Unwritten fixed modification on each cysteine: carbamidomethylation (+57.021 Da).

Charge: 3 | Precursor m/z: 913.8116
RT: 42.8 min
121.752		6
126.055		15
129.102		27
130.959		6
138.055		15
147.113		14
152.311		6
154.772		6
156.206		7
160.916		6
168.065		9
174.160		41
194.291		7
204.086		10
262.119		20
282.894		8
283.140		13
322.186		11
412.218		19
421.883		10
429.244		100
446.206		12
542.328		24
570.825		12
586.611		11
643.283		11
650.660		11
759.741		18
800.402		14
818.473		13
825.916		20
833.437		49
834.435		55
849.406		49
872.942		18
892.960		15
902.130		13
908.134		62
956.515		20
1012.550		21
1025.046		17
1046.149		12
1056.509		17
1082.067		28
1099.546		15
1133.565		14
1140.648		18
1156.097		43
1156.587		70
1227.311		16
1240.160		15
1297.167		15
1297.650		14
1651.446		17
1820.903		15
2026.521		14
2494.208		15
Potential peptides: {"FNTTINHVETTNNIKGHYILPGQK": "almost certain"}
Modified residues: none
Error: -0.4 ppm
Labelled peaks: y1-18 129.102 | y1 147.113 | b2 262.119 | int PGQ 283.140 | y4-17 412.218 | y4 429.244 | b4-18 446.206 | y5 542.328 | y10^2 570.825 | b14^2 800.402 | y7 818.473 | b16^2 892.960 | parent-17^3 908.134 | y17^2 956.515 | y9 1012.550 | y18^2 1025.046 | b9 1056.509 | y19^2 1082.067 | b19^2 1099.546 | y10 1140.648 | b20^2 1156.097 | b23^2 1297.167

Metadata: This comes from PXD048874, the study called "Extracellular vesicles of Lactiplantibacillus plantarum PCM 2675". Proteolysis: trypsin. These spectra were measured on Q Exactive HF.